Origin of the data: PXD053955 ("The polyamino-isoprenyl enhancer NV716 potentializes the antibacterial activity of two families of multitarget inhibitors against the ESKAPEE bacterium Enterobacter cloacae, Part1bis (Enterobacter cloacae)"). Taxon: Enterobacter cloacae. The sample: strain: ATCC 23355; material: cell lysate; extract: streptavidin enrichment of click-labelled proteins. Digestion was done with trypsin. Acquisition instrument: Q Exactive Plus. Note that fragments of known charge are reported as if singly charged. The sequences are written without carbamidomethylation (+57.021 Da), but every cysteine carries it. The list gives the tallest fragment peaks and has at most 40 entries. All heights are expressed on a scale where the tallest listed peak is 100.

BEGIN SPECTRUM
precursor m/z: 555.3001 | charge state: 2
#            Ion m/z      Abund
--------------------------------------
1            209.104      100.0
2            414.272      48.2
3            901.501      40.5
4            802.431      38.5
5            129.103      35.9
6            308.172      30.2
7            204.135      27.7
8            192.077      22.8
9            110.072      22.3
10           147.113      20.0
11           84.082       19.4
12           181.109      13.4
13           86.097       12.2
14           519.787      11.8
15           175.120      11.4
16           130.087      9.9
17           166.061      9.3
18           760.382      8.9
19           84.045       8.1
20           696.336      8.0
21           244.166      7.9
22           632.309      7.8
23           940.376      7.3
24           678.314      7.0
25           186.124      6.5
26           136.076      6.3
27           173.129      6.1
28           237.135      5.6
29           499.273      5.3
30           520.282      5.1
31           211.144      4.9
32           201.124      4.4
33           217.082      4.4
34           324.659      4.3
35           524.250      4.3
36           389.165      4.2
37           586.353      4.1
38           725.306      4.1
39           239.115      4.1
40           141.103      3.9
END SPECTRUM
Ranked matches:
1. AHVTDATPLGK: 50%
2. AHVTDATPIGK: 50%
Leucine and isoleucine cannot be told apart here.
Measured neutral mass: 1108.586 Da
Explained peaks for the first candidate: 84.082 = immonium K-NH3; 86.097 = immonium L/I; 110.072 = immonium H; 129.103 = y(1)-H2O+; 130.087 = y(1)-NH3+; 147.113 = y(1)+; 173.129 = int. VT-CO; 181.109 = a(2)+; 186.124 = y(2)-H2O+; 201.124 = int. VT; 204.135 = y(2)+; 209.104 = b(2)+; 211.144 = int. PL; 217.082 = int. TD; 237.135 = int. HV; 308.172 = b(3)+; 389.165 = int. TDAT; 414.272 = y(4)+; 519.787 = y(10)++; 524.250 = b(5)+; 586.353 = y(6)+; 696.336 = b(7)+; 802.431 = y(8)+; 901.501 = y(9)+